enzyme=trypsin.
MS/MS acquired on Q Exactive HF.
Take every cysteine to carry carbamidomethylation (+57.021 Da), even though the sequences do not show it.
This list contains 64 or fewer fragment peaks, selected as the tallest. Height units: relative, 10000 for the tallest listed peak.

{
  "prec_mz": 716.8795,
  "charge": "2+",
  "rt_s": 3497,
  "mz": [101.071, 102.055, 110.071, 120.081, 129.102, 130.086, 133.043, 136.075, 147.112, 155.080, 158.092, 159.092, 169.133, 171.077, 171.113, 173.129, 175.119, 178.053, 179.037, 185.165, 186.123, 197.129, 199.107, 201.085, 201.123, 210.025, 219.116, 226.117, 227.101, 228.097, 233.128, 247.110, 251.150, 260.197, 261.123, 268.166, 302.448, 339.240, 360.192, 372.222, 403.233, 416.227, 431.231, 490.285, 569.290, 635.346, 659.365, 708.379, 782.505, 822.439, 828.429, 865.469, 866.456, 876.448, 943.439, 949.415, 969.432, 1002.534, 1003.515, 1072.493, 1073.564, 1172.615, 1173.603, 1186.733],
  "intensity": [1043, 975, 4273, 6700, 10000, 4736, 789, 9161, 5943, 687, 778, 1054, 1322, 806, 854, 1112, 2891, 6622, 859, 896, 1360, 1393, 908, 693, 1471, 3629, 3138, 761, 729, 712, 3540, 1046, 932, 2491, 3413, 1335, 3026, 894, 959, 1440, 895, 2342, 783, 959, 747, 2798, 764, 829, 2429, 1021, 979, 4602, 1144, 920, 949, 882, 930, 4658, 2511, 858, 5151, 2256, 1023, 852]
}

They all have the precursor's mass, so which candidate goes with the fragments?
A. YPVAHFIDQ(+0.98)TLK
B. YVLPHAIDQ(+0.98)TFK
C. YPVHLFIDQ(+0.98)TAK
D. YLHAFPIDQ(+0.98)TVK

YPVAHFIDQ(+0.98)TLK, labeled A. The matched b and y ions number 13 for A, 2 for B, 6 for C and 2 for D.

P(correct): 98%
Assignments: 147.112 y1, 260.197 y2, 490.285 y4, 865.469 y7, 1002.534 y8, 1073.564 y9, 1172.615 y10, 635.346 y11^2, 261.123 b2, 360.192 b3, 431.231 b4, 828.429 b7, 1072.493 b9, 129.102 y1-H2O, 130.086 y1-NH3, 233.128 a2, 403.233 a4, 169.133 internal-PV-CO, 171.113 internal-VA, 197.129 internal-PV, 268.166 internal-PVA, 110.071 immonium H, 120.081 immonium F, 136.075 immonium Y